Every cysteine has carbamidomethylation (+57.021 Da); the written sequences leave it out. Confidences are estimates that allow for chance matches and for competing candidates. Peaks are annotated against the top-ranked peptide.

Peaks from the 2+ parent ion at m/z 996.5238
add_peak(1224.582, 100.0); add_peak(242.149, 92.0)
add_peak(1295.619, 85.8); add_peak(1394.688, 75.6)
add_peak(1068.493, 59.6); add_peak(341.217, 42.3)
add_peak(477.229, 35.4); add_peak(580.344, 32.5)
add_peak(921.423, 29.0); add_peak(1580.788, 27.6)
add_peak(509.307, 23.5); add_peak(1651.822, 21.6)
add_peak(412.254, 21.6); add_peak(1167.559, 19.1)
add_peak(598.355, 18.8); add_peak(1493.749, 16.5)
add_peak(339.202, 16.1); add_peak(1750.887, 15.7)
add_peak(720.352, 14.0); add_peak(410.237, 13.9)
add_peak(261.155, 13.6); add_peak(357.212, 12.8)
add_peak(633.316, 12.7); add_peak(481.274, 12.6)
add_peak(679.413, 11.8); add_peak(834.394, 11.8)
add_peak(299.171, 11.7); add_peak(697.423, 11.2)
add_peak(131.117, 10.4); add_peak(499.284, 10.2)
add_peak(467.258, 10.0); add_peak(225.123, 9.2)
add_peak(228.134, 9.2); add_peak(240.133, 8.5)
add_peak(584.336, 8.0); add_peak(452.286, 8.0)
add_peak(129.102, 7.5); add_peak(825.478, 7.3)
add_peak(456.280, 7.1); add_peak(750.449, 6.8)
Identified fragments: y2 (261.155), y4 (477.229), y6 (633.316), y7 (720.352), y8 (834.394), y9 (921.423), y10 (1068.493), y11 (1167.559), y12 (1224.582), y13 (1295.619), y14 (1394.688), y15 (1493.749), y16 (1580.788), y17 (1651.822), y18 (1750.887), b2 (242.149), b3 (341.217), b4 (412.254), b5 (499.284), b6 (598.355), b7 (697.423), b9 (825.478), y1-H2O (129.102), b2-NH3 (225.123), b5-H2O (481.274), b6-H2O (580.344), b7-H2O (679.413), b8-H2O (750.449), int. QV (228.134), int. QVA (299.171), int. VASV (357.212)
Proposed peptides: {"IQVASVVAGVFSNSGVSENK": 0.99}
PTMs: none; Chemical formula: C86H142N24O30; Calculated mass: 1991.0324 Da; Precursor error: +0.3 ppm; Share of listed intensity explained: 89%; Bonds covered: 15 of 19; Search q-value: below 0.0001; Organism: Marchantia polymorpha; Stretches of unproven order: I1-Q2, G15-V16, S17-E18, N19-K20

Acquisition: The sample material stems from Marchantia polymorpha. Sample details: run type: fraction series; material: thallus with rhizoids; pooled conditions: Tak-1, Tak-2, Mpfer-1, Mpmri-1; extract: strong cation exchange fractionation; fraction: SCX fraction 8. The protease used was trypsin. Precursors were fragmented using HCD; instrument: Q Exactive Plus.